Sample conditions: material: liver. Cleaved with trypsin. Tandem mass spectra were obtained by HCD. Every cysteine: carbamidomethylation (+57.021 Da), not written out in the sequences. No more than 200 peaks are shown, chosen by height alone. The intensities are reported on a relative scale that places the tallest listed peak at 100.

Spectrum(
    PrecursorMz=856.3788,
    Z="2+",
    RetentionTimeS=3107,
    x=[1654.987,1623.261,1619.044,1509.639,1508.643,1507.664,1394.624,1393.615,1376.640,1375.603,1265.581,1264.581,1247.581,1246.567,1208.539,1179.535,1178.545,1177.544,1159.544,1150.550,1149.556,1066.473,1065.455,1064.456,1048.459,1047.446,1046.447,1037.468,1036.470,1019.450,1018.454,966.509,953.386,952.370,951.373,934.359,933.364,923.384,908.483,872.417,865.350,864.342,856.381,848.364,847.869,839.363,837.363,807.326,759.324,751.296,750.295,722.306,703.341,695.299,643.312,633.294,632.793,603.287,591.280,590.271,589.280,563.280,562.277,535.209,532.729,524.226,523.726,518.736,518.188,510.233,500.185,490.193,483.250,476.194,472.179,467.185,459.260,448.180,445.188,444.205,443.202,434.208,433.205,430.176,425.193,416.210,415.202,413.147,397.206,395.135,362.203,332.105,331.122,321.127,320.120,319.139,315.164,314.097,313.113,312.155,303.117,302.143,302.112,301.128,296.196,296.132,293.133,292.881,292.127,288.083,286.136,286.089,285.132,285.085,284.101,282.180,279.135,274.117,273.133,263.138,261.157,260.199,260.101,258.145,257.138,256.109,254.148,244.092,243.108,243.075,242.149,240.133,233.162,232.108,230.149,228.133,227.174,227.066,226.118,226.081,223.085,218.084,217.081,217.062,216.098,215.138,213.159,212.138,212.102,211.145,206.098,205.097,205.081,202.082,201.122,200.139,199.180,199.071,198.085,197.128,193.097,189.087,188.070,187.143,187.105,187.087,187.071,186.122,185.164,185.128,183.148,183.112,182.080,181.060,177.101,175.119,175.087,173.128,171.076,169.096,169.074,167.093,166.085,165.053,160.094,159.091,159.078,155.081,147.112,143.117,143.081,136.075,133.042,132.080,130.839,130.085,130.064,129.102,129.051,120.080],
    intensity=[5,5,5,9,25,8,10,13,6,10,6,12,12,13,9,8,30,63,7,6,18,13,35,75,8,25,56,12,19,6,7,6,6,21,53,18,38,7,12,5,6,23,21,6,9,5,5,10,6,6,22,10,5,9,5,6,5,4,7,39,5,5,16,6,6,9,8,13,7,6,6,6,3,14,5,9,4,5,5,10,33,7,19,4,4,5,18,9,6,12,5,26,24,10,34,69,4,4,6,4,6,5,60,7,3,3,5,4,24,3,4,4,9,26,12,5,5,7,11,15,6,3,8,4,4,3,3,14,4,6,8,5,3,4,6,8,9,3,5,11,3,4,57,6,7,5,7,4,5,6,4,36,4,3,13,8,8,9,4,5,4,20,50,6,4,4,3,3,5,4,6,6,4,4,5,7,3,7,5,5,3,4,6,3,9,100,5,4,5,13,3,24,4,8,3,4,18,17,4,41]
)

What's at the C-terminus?
Tryptophan, i.e. W.

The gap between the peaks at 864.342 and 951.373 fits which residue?
Observed difference: 87.031. Matching residue: serine (S). Residue mass: 87.032.

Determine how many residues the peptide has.
15 residues in total.

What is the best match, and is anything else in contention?
TGFHFCGGSLISENW 0.99

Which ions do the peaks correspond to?
205.097: y1
319.139: y2
448.180: y3
535.209: y4
159.078: b2
443.202: b4
590.271: b5
750.295: b6
807.326: b7
864.342: b8
951.373: b9
476.194: b9^2
1064.456: b10
532.729: b10^2
1177.544: b11
589.280: b11^2
1264.581: b12
632.793: b12^2
1393.615: b13
1507.664: b14
187.087: y1-H2O
301.128: y2-H2O
302.112: y2-NH3
430.176: y3-H2O
518.188: y4-NH3
695.299: y12-NH3^2
425.193: b4-H2O
933.364: b9-H2O
467.185: b9-H2O^2
1046.447: b10-H2O
523.726: b10-H2O^2
1159.544: b11-H2O
1246.567: b12-H2O
1375.603: b13-H2O
562.277: a5
722.306: a6
923.384: a9
1036.470: a10
847.869: prec-NH3^2
856.381: prec^2
173.128: internal SL-CO
183.112: internal SL-H2O
189.087: internal SE-CO
199.071: internal SE-H2O
199.180: internal LI-CO
201.122: internal SL
202.082: internal GGS
216.098: internal EN-CO
217.081: internal SE
226.081: internal EN-H2O
227.174: internal LI
240.133: internal GSL-H2O
244.092: internal EN
257.138: internal FH-CO
258.145: internal GSL
285.132: internal FH
313.113: internal SEN-H2O
315.164: internal GGSL
331.122: internal SEN
444.205: internal ISEN
120.080: immonium F
133.042: immonium C(cam)
159.091: immonium W
160.094: immonium W+i
206.098: y1+i
218.084: internal SE+i
286.136: internal FH+i
303.117: y2-NH3+i
524.226: b10-H2O^2+i
563.280: a5+i
591.280: b5+i
633.294: b12^2+i
751.296: b6+i
848.364: prec-NH3^2+i
865.350: b8+i
934.359: b9-H2O+i
952.370: b9+i
1037.468: a10+i
1047.446: b10-H2O+i
1065.455: b10+i
1178.545: b11+i
1247.581: b12-H2O+i
1265.581: b12+i
1394.624: b13+i

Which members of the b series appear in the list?
b2, b4, b5, b6, b7, b8, b9, b10, b11, b12, b13 and b14.

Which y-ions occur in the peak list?
y1, y2, y3 and y4.

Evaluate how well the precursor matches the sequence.
The m/z should be 856.3803 in theory, so the error is -1.7 ppm.